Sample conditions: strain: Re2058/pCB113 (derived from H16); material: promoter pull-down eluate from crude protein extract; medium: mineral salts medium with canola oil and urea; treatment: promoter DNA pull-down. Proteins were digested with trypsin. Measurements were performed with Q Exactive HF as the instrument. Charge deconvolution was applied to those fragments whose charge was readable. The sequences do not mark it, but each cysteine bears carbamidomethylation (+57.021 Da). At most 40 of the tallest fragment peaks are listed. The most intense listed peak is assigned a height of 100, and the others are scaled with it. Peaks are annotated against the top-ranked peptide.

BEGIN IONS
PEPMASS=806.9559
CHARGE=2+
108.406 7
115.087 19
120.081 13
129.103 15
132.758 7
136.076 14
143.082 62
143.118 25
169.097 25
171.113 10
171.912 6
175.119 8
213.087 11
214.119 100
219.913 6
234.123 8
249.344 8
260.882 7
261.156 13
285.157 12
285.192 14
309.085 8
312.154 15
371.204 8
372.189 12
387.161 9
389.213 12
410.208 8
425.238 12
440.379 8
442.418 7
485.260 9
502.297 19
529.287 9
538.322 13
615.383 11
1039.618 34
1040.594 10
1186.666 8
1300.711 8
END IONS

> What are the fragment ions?
ion	m/z
y2	261.156
y3	389.213
y4	502.297
y5	615.383
y9	1039.618
y10	1186.666
y11	1300.711
b2	143.082
b3	214.119
y1-H2O	129.103
y3-H2O	371.204
y3-NH3	372.189
b5-NH3	410.208
a2	115.087
internal AV-CO	143.118
internal AV	171.113
internal PD	213.087
internal AVN	285.157
internal PDV	312.154
internal PDVL	425.238
internal PDVLI	538.322
immonium F	120.081

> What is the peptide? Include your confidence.
AAAVNFPDVLIIQNK
ID confidence: almost certain
Alternatives: nothing close